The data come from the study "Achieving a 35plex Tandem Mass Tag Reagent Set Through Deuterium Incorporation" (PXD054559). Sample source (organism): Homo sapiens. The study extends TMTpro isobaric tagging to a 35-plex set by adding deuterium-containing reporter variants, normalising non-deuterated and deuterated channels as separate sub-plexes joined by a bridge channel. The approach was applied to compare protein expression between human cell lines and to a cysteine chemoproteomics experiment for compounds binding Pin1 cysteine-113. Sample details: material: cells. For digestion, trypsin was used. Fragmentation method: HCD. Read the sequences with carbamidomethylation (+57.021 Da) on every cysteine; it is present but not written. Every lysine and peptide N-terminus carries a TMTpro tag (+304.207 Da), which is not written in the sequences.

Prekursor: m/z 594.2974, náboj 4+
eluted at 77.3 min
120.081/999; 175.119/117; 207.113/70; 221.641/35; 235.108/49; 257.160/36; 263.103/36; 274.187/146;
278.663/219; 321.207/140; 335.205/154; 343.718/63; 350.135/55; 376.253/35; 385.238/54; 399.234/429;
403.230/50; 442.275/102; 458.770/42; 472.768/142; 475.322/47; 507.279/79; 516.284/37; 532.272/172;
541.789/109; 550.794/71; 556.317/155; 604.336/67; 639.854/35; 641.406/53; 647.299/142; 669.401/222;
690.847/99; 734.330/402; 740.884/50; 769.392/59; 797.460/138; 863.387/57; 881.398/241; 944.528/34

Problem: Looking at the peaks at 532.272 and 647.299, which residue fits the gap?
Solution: With a residue mass of 115.027, aspartate (D) matches the gap of 115.027.

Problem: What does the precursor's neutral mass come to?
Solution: First m/z − 1.00728, then × 4: 2373.160 Da.

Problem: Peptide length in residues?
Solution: Number of residues: 17.

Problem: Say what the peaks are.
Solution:
- F immonium, 120.081
- y1, 175.119
- internal-FS-CO, 207.113
- b1++, 221.641
- internal-FS, 235.108
- y2-NH3, 257.160
- internal-FD, 263.103
- y2, 274.187
- b2++, 278.663
- b3++, 335.205
- internal-SFD, 350.135
- b4++, 399.234
- y3, 403.230
- b1, 442.275
- b5++, 472.768
- b6-H2O++, 507.279
- b6++, 516.284
- y4, 532.272
- b7-H2O++, 550.794
- b2, 556.317
- a3, 641.406
- y5, 647.299
- b3, 669.401
- b9++, 690.847
- y6, 734.330
- b4, 797.460
- y7-H2O, 863.387
- y7, 881.398
- b5, 944.528

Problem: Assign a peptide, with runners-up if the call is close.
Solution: HNIQFSSFDIFSDEEVR, firm

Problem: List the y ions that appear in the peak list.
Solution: y1, y2, y3, y4, y5, y6 and y7.

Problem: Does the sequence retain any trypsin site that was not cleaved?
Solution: Missed sites: 0.